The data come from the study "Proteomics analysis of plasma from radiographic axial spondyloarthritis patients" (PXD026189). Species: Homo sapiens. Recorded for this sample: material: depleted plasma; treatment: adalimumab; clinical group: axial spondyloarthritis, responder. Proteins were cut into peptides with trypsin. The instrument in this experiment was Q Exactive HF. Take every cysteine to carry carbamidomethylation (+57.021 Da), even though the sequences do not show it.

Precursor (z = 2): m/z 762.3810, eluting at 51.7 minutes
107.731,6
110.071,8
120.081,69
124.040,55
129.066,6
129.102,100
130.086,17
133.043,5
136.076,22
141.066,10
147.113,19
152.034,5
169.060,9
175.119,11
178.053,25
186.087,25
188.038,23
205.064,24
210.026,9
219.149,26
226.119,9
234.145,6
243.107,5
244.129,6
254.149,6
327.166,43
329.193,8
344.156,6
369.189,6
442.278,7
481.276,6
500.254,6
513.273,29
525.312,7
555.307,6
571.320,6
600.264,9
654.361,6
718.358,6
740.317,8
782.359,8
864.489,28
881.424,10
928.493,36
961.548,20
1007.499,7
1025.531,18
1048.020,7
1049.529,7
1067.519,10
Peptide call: GQGTLSVVTM(ox)YH(ox)AK
Conf.: 0.50
Identified fragments:
107.731,6 (unknown)
110.071,8 (H immonium)
120.081,69 (unknown)
124.040,55 (unknown)
129.066,6 (unknown)
129.102,100 (y1-H2O+)
130.086,17 (y1-NH3+)
133.043,5 (unknown)
136.076,22 (Y immonium)
141.066,10 (unknown)
147.113,19 (y1+)
152.034,5 (unknown)
169.060,9 (b2-NH3+)
175.119,11 (unknown)
178.053,25 (unknown)
186.087,25 (b2+)
188.038,23 (unknown)
205.064,24 (unknown)
210.026,9 (unknown)
219.149,26 (unknown)
226.119,9 (unknown)
234.145,6 (unknown)
243.107,5 (b3+)
244.129,6 (unknown)
254.149,6 (unknown)
327.166,43 (unknown)
329.193,8 (unknown)
344.156,6 (b4+)
369.189,6 (unknown)
442.278,7 (unknown)
481.276,6 (unknown)
500.254,6 (unknown)
513.273,29 (unknown)
525.312,7 (unknown)
555.307,6 (unknown)
571.320,6 (unknown)
600.264,9 (unknown)
654.361,6 (unknown)
718.358,6 (unknown)
740.317,8 (unknown)
782.359,8 (unknown)
864.489,28 (unknown)
881.424,10 (y7+)
928.493,36 (unknown)
961.548,20 (unknown)
1007.499,7 (unknown)
1025.531,18 (unknown)
1048.020,7 (unknown)
1049.529,7 (unknown)
1067.519,10 (y9+)